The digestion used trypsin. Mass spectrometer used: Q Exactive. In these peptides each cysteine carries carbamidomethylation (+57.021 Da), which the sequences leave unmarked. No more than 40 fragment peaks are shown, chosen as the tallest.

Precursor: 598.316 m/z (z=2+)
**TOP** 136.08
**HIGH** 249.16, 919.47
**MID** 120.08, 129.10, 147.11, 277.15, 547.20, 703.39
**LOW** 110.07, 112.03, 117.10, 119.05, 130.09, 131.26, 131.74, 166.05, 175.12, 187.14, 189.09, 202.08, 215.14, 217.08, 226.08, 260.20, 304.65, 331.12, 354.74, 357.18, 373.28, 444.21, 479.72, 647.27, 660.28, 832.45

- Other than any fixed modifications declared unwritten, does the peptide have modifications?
  No modification to report.

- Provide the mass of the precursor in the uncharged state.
  That works out to 1194.617 Da: (m/z − 1.00728) × 2.

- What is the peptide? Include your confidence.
  1) YISESNELLK: firm

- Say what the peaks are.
  136.08 imm Y | 249.16 a2+ | 919.47 y8+ | 129.10 y1-H2O+ | 147.11 y1+ | 703.39 y6+ | 277.15 b2+ | 331.12 internal ESN | 189.09 internal SE-CO | 130.09 y1-NH3+ | 260.20 y2+ | 217.08 internal SE | 357.18 internal NEL | 444.21 internal SNEL | 373.28 y3+ | 202.08 internal SN